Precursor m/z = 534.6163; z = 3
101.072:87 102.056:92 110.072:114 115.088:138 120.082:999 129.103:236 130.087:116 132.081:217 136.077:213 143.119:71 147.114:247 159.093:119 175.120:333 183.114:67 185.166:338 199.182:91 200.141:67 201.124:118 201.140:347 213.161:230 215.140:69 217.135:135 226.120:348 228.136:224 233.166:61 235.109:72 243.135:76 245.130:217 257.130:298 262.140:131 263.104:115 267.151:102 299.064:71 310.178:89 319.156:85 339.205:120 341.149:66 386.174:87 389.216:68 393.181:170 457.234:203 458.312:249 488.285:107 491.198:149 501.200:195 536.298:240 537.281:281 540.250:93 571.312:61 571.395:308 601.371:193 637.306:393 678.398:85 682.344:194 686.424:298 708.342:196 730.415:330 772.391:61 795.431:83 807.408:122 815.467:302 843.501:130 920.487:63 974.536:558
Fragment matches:
m/z 147.11: y1 +K
m/z 262.14: y2 +D
m/z 393.18: y3 +M
m/z 540.25: y4 +F
m/z 637.31: y5 +P
m/z 319.16: y5 2+
m/z 708.34: y6 +A
m/z 807.41: y7 +V
m/z 920.49: y8 +I
m/z 213.16: b2 +LV
m/z 457.23: b4 +ED
m/z 682.34: b6 +PQ
m/z 795.43: b7 +I
m/z 129.10: y1-H2O
m/z 130.09: y1-NH3
m/z 185.17: a2
m/z 339.21: internal PQI
m/z 341.15: internal DPQ
m/z 491.20: internal PFMD
m/z 101.07: Imm-Q
m/z 102.06: Imm-E
m/z 120.08: Imm-F
Best candidate: LVEDPQIVAPFMDK
Match probability: 99%
PTMs: none; Calculated monoisotopic mass: 1600.8171 Da; Precursor error: +6.2 ppm; Backbone bonds with an ion: 10 of 13; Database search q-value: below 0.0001; Residues whose order the peaks leave open: L1-V2, E3-D4, P5-Q6

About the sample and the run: The sample material stems from Candida albicans. The protein sample was treated with trypsin for digestion. Fragment spectra were generated by HCD and measured on LTQ Orbitrap Elite.